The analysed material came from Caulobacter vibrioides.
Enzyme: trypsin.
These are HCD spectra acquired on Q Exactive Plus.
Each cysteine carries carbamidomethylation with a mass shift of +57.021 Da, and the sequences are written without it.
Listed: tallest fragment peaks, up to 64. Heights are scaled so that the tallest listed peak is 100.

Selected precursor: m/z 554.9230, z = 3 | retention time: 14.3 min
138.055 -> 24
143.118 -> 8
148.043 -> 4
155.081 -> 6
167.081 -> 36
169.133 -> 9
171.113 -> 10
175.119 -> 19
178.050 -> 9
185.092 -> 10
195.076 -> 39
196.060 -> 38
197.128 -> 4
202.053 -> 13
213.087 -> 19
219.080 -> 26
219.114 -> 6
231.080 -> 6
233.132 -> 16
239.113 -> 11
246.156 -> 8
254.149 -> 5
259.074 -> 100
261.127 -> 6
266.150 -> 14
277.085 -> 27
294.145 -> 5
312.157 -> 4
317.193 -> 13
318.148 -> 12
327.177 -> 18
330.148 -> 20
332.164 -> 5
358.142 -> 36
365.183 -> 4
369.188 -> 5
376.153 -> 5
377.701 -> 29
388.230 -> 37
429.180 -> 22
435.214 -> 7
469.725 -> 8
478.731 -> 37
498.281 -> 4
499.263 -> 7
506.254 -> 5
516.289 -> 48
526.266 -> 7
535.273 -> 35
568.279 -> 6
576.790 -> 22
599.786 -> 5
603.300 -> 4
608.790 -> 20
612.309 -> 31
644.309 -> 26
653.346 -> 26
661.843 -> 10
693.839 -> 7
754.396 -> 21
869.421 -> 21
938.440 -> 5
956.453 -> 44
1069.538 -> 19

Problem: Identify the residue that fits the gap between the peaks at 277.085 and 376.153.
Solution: The residue mass of valine (V) is 99.068, which matches the gap of 99.068.

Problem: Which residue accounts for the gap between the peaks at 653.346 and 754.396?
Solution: Measured gap 101.050 versus residue mass 101.048: a match to threonine (T).

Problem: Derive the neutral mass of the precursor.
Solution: 1661.747 Da, calculated as (m/z − 1.00728) × 3.

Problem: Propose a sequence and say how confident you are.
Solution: EM[Oxidation]VAM[Oxidation]LSDTHQAAAR (99%)

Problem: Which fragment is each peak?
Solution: b2-H2O (259.074) | y5 (516.289) | y9 (956.453) | y4 (388.230) | y9²⁺ (478.731) | b3-H2O (358.142) | y10²⁺ (535.273) | y12-CH4SO²⁺ (612.309) | y7²⁺ (377.701) | b2 (277.085) | internal AM[Oxidation] (219.080) | y6 (653.346) | y12²⁺ (644.309) | y11-CH4SO²⁺ (576.790) | b4-H2O (429.180) | y7 (754.396) | y8 (869.421) | y11²⁺ (608.790) | y1 (175.119) | y10 (1069.538) | b2-CH4SO (213.087) | y6²⁺ (327.177) | internal M[Oxidation]L-CO (233.132) | y3 (317.193) | internal M[Oxidation]VA (318.148) | internal TH (239.113) | internal VA (171.113) | y13-CH4SO²⁺ (661.843) | y9-H2O²⁺ (469.725) | y2 (246.156) | internal VA-CO (143.118) | y10-H2O²⁺ (526.266) | y5-NH3 (499.263) | y13²⁺ (693.839) | y8²⁺ (435.214) | internal M[Oxidation]L (261.127) | internal AM[Oxidation]L (332.164) | b3 (376.153) | y9-H2O (938.440) | y7-NH3²⁺ (369.188) | y11-H2O²⁺ (599.786) | b3-CH4SO (312.157)